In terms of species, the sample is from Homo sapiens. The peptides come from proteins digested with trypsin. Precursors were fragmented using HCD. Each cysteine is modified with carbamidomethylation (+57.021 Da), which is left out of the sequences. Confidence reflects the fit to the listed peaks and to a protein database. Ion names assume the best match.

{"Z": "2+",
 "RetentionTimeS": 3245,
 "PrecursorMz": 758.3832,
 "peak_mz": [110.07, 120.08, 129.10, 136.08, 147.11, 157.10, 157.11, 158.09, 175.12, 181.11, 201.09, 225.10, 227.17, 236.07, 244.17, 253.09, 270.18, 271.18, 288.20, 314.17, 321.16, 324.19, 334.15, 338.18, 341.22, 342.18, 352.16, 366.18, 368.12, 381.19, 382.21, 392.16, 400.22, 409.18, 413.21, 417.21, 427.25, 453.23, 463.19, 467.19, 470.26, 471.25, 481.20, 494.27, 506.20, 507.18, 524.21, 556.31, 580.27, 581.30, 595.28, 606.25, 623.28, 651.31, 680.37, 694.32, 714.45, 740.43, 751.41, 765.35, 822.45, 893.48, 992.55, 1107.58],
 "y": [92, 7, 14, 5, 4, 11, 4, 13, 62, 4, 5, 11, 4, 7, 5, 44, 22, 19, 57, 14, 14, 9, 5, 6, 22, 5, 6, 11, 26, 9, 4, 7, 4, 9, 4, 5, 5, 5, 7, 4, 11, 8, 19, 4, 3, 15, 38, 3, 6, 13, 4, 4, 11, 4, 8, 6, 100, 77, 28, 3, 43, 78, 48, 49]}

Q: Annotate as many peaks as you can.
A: y1 +R = 175.12 | y2 +Y = 338.18 | y4 +GV = 494.27 | y5 +S = 581.30 | y6 +V = 680.37 | y7 +A = 751.41 | y8 +A = 822.45 | y9 +A = 893.48 | y10 +V = 992.55 | y11 +D = 1107.58 | b1 +(carb)-L = 157.10 | b3 +DH = 409.18 | b4 +D = 524.21 | b5 +V = 623.28 | b6 +A = 694.32 | b7 +A = 765.35 | y1-H2O = 157.11 | y1-NH3 = 158.09 | y2-NH3 = 321.16 | b4-H2O = 506.20 | a1 = 129.10 | a3 = 381.19 | a5 = 595.28 | int DH-CO = 225.10 | int DH = 253.09 | int HDV = 352.16 | int DHD = 368.12 | int DHDV = 467.19 | immonium H = 110.07 | immonium Y = 136.08

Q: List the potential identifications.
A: (carb)-LDHDVAAAVSGVYR
Match confidence: secure, 99%